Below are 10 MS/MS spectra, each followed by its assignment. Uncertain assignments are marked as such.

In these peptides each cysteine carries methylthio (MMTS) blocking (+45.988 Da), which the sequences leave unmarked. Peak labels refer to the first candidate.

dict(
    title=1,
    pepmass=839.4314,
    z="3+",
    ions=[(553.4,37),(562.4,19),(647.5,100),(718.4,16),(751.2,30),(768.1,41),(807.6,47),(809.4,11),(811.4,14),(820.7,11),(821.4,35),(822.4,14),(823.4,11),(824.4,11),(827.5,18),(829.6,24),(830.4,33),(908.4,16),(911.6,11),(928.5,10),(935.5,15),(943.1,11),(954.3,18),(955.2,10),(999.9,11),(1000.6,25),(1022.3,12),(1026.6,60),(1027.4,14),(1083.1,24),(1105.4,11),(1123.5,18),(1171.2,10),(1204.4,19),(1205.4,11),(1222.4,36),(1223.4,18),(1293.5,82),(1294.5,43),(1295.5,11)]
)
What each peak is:
- 954.3: y8
- 1293.5: y11
- 647.5: y11++
- 911.6: y16++
- 1026.6: y18++
- 1083.1: y19++
- 768.1: y20+++
- 809.4: b8
- 908.4: b9
- 1022.3: b10
- 1123.5: b11
- 562.4: b11++
- 1222.4: b12
- 1171.2: b22++
- 1105.4: b11-H2O
- 553.4: b11-H2O++
- 1204.4: b12-H2O
- 943.1: b18-H2O++
- 955.2: y8 13C
- 1205.4: b12-H2O 13C
- 1223.4: b12 13C
- 1294.5: y11 13C
Rank 1: GGVHITEDVNTVPEIINNMLGHR selected as M+1 (prob. 90%)
Mods: none | Intensity explained: 64% | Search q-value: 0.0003 | Protein's organism: Bemisia tabaci | Residues the ladder does not order: G1-V3, T6-E7, P13-I15, I16-H22

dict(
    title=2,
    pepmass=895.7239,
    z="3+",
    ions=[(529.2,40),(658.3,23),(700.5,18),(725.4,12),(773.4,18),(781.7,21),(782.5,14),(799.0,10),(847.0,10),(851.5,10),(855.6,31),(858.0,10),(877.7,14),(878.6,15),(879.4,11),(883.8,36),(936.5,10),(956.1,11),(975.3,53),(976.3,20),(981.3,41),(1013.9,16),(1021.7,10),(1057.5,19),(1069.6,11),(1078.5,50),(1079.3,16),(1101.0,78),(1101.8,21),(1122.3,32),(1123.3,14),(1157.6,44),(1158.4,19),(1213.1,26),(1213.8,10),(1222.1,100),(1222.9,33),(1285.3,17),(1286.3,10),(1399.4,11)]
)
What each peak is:
- 529.2: y4
- 658.3: y5
- 773.4: y6
- 975.3: y8
- 1122.3: y9
- 1285.3: y10
- 878.6: y14++
- 936.5: y15++
- 1057.5: y17++
- 1101.0: y18++
- 1157.6: y19++
- 1222.1: y20++
- 858.0: y21+++
- 1399.4: b12
- 700.5: b12++
- 781.7: b13++
- 855.6: b14++
- 1013.9: b17++
- 1078.5: b18++
- 1213.1: y20-H2O++
- 1069.6: b18-H2O++
- 976.3: y8 13C
- 1123.3: y9 13C
- 1286.3: y10 13C
Rank 1: IQEISNQDDRAEYFSDDEPEQR selected as M+1 (prob. 90%)
Mods: none | Intensity explained: 71% | Protein's organism: Bemisia tabaci | Residues the ladder does not order: N6-Q7, D9-E12, S15-D16, P19-R22

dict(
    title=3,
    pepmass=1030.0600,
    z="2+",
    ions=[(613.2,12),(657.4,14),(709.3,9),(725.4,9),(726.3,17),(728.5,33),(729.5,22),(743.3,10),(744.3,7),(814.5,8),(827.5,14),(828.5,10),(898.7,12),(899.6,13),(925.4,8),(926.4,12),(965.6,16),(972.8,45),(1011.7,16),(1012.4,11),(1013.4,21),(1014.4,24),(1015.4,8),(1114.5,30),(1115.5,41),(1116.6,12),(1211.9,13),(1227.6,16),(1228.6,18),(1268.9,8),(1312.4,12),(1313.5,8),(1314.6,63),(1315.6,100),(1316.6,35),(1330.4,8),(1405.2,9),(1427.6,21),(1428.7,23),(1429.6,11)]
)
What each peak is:
- 657.4: y6
- 728.5: y7
- 827.5: y8
- 898.7: y9
- 1013.4: y10
- 1114.5: y11
- 1227.6: y12
- 1314.6: y13
- 1427.6: y14
- 743.3: b8
- 613.2: b7-NH3
- 725.4: b8-H2O
- 726.3: b8-NH3
- 925.4: b10-H2O
- 926.4: b10-NH3
- 1312.4: b14-NH3
- 1313.5: b14-NH3 13C
- 1428.7: y14 13C
Rank 1: GASDGNQISLTDAVANILGIK selected as M+2 (prob. 75%); GASDGN(deam)QISLTDAVANILGIK selected as M+1 (prob. 5%)
Either deamidation, or the instrument picked a heavier isotope.

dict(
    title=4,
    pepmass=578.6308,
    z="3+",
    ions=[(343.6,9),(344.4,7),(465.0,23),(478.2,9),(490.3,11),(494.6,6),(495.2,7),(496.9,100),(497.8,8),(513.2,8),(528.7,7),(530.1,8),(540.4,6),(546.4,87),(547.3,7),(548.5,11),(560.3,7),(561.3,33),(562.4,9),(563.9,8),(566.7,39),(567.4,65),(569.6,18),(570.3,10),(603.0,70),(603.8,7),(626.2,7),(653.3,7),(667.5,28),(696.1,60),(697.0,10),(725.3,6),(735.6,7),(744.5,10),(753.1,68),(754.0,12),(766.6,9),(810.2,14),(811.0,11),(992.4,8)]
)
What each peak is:
- 992.4: y9
- 496.9: y9++
- 603.0: y11++
- 667.5: y12++
- 696.1: y13++
- 753.1: y14++
- 810.2: y15++
- 530.1: b5
- 744.5: y14-H2O++
- 513.2: b5-NH3
- 626.2: b6-NH3
- 725.3: b7-NH3
- 546.4: y5 or y10++
Rank 1: NNN(deam)GEIVPLHVQVGDK (prob. 65%); NN(deam)NGEIVPLHVQVGDK (prob. 15%); N(deam)NNGEIVPLHVQVGDK (prob. 10%)
Too few site-determining ions to place the modification firmly.
Protein's organism: Bemisia tabaci

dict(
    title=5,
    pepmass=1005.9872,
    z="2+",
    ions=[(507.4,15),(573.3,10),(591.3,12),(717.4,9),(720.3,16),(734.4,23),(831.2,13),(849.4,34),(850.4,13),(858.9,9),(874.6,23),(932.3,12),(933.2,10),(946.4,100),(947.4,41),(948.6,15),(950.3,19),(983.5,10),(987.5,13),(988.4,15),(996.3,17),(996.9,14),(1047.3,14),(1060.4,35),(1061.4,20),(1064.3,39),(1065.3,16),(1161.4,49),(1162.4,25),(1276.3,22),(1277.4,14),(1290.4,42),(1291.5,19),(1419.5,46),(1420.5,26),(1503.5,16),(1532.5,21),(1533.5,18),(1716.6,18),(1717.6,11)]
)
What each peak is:
- 507.4: y4
- 734.4: y6
- 946.4: y8
- 1060.4: y9
- 1161.4: y10
- 1290.4: y11
- 1419.5: y12
- 1532.5: y13
- 874.6: y15++
- 591.3: b5
- 720.3: b6
- 950.3: b8
- 1064.3: b9
- 1276.3: b11
- 1503.5: b13
- 1716.6: b15
- 858.9: b15++
- 717.4: y6-NH3
- 573.3: b5-H2O
- 1047.3: b9-NH3
- 849.4: y7 or b7
- 932.3: b8-H2O or b16++
- 996.3: p-H2O++
- 947.4: y8 13C
- 1061.4: y9 13C
- 1065.3: b9 13C
- 1162.4: y10 13C
- 1277.4: b11 13C
- 1291.5: y11 13C
- 1420.5: y12 13C
- 1533.5: y13 13C
- 1717.6: b15 13C
Rank 1: LCSKLEETNPDQVNVFK selected as M+1 (prob. 99%)
Mods: only the fixed ones | Intensity explained: 88% | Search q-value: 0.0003 | Protein's organism: Bemisia tabaci | Residues the ladder does not order: L1-C2, S3-K4, P10-D11, Q12-V13, N14-V15, F16-K17

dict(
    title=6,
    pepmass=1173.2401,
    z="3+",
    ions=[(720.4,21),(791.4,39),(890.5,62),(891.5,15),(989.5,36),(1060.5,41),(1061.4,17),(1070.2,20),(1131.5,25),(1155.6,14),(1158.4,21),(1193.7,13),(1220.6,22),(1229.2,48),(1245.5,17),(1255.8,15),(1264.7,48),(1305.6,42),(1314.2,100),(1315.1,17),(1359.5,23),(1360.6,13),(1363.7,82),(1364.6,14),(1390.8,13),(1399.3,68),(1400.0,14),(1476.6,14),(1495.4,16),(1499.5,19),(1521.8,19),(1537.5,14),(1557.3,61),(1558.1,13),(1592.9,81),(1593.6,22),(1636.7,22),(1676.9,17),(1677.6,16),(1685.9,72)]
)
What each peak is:
- 720.4: y7
- 791.4: y8
- 890.5: y9
- 989.5: y10
- 1060.5: y11
- 1131.5: y12
- 1245.5: y13
- 1359.5: y14
- 1537.5: y29++
- 1193.7: b22++
- 1229.2: b23++
- 1264.7: b24++
- 1314.2: b25++
- 1363.7: b26++
- 1399.3: b27++
- 1521.8: b29++
- 1557.3: b30++
- 1592.9: b31++
- 1636.7: b32++
- 1685.9: b33++
- 1676.9: b33-H2O++
- 1305.6: b25-H2O++ or b25-NH3++
- 891.5: y9 13C
- 1061.4: y11 13C
- 1360.6: y14 13C
Rank 1: DVTAGPVDQNCHLVVATDYLNNAAVVANMAASVK selected as M+1 (prob. 90%)
Mods: only the fixed ones | Intensity explained: 80% | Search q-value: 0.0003 | Residues the ladder does not order: D1-G5, P6-L20, N28-M29

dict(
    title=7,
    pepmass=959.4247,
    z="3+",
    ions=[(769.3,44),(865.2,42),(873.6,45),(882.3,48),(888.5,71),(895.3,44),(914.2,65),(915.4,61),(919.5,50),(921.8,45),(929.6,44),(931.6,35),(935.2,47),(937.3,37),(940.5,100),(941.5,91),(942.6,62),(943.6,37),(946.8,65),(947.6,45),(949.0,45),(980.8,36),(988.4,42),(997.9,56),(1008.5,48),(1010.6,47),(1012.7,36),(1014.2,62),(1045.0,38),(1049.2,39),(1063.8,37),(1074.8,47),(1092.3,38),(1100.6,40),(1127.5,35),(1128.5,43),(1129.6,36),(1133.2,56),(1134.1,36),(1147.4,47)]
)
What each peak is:
- 769.3: y6
- 882.3: y7
- 1100.6: y9
- 888.5: b15++
- 1128.5: b19++
Rank 1: DSFSSYLGHYDLLNYFAICENETK selected as M+1 (prob. 45%)

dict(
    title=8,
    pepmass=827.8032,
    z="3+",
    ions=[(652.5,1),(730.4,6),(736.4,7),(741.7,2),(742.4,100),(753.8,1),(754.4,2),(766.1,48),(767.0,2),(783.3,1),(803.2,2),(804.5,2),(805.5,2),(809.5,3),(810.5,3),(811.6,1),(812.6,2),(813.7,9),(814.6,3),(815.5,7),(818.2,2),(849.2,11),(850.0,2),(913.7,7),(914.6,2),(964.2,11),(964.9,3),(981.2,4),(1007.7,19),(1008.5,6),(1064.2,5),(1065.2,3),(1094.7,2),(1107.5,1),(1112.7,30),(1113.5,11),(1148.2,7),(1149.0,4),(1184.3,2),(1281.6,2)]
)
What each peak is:
- 813.7: y15++
- 849.2: y16++
- 913.7: y17++
- 964.2: y18++
- 1007.7: y19++
- 1064.2: y20++
- 1112.7: y21++
- 742.4: y21+++
- 1148.2: y22++
- 766.1: y22+++
Rank 1: IAAPLSTEAPLIQDSLKDVTVGLK selected as M+2 (prob. 85%)
Mods: none | Intensity explained: 73% | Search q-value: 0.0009 | Protein's organism: Bemisia tabaci | Residues the ladder does not order: I1-A2, P10-K24

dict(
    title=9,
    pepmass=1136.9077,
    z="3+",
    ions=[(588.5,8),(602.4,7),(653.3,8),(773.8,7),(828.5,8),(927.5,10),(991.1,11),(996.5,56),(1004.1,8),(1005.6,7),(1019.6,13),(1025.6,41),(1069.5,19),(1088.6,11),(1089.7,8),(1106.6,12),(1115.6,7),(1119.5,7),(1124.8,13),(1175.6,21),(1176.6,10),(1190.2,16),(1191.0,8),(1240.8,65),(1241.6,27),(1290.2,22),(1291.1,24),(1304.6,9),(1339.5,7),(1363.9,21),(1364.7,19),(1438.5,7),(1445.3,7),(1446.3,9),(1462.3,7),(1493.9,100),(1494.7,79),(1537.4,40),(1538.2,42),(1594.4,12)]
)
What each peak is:
- 602.4: y5
- 828.5: y7
- 1088.6: y9
- 1175.6: y10
- 588.5: y10++
- 1304.6: y11
- 773.8: y13++
- 1069.5: y18++
- 1190.2: y20++
- 1240.8: y21++
- 1363.9: y23++
- 1445.3: y24++
- 1493.9: y25++
- 996.5: y25+++
- 1537.4: y26++
- 1025.6: y26+++
- 927.5: b8
- 1290.2: y22++ or b22++
- 1089.7: y9 13C
- 1176.6: y10 13C
Rank 1: GYISPYFVTNQENM(ox)TVELESPYILIVDKK selected as M+2 (prob. 60%); GYISPYFVTNQENM(ox)TVEIESPYILIVDKK selected as M+2 (prob. 30%)
Leucine and isoleucine cannot be told apart here.

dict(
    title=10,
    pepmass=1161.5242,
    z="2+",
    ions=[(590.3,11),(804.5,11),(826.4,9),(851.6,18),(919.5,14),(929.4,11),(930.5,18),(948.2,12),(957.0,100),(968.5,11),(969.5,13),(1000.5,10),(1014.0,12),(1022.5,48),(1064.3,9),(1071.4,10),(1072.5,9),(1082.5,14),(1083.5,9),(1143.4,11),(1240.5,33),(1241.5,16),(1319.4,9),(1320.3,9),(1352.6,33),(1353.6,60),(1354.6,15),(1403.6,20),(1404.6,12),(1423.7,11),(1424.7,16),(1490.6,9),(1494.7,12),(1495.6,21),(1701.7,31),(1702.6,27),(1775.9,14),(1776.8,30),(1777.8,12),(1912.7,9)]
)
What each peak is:
- 590.3: y6
- 804.5: y8
- 919.5: y9
- 1490.6: y14
- 1701.7: y16
- 851.6: y16++
- 1912.7: y18
- 957.0: y18++
- 1022.5: y19++
- 1064.3: b9-H2O
- 1082.5: y10 or b9
- 1240.5: y12 or b11
- 1403.6: b12 or y13
- 1702.6: y16 13C
Rank 1: YN(deam)MPNPNSYSAYDTLGAMLAK (prob. 65%); YNMPNPNSYSAYDTLGAMLAK selected as M+1 (prob. 25%)
Either deamidation, or the instrument picked a heavier isotope.
Protein's organism: Bemisia tabaci

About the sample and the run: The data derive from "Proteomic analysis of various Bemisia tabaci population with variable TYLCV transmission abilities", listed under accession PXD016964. The biological material was derived from Bemisia tabaci. Sample details: material: whole adult insects; medium: cotton seedlings. Proteins were digested with trypsin. The mass spectrometer used for acquisition was LTQ Orbitrap Velos. Fragment tolerance: 0.5 m/z.